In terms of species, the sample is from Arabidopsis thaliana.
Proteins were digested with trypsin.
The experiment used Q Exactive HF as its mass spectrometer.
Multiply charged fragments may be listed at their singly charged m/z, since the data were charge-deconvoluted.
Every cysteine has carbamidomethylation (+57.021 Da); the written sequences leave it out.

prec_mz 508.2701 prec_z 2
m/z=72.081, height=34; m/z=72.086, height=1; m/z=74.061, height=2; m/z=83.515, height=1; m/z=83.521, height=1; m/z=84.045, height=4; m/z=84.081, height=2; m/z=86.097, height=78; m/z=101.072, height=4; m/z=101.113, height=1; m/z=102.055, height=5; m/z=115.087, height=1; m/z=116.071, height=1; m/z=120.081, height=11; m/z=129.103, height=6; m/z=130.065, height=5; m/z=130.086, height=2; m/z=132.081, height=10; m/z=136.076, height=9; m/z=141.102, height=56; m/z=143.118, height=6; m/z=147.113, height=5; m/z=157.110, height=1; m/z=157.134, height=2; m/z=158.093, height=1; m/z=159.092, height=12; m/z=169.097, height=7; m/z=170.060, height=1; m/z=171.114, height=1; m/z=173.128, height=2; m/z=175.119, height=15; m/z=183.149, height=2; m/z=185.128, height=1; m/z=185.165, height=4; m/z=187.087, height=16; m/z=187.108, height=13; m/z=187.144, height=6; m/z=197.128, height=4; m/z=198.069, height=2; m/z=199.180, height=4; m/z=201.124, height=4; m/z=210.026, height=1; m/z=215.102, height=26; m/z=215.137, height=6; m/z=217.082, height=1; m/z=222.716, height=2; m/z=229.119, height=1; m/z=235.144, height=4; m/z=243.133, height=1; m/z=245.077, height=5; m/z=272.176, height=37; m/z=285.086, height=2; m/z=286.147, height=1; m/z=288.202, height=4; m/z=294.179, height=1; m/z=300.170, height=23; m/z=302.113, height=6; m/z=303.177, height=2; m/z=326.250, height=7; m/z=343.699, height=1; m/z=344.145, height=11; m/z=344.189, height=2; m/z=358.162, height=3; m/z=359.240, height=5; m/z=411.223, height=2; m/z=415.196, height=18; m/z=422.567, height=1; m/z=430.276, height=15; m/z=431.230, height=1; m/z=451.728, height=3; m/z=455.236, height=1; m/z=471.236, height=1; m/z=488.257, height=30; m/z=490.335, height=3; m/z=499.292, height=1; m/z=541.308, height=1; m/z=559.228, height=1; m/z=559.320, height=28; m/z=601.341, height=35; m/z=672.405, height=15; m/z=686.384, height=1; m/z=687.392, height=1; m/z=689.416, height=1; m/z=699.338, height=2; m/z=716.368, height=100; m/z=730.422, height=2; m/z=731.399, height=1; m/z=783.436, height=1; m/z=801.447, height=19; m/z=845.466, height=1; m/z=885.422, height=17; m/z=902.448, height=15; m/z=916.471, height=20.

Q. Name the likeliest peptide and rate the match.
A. LWDLGQQR
Confidence in the match: confident, 99%

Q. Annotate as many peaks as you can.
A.
| m/z | ion |
|---|---|
| 175.119 | y1 |
| 303.177 | y2 |
| 488.257 | y4 |
| 601.341 | y5 |
| 716.368 | y6 |
| 902.448 | y7 |
| 451.728 | y7++ |
| 300.170 | b2 |
| 415.196 | b3 |
| 157.110 | y1-H2O |
| 158.093 | y1-NH3 |
| 286.147 | y2-NH3 |
| 699.338 | y6-NH3 |
| 885.422 | y7-NH3 |
| 272.176 | a2 |
| 143.118 | int. LG-CO |
| 171.114 | int. LG |
| 201.124 | int. DL-CO |
| 229.119 | int. DL |
| 302.113 | int. WD |
| 84.045 | imm Q-NH3 |
| 86.097 | imm L/I |
| 101.072 | imm Q |
| 159.092 | imm W |

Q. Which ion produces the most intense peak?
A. The m/z 716.368 peak is y6, meaning the last 6 residues (DLGQQR), charge 1+.

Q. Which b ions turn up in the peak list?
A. b2 and b3.

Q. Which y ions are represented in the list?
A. y1, y2, y4, y5, y6 and y7.

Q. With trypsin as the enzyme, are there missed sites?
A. No missed sites.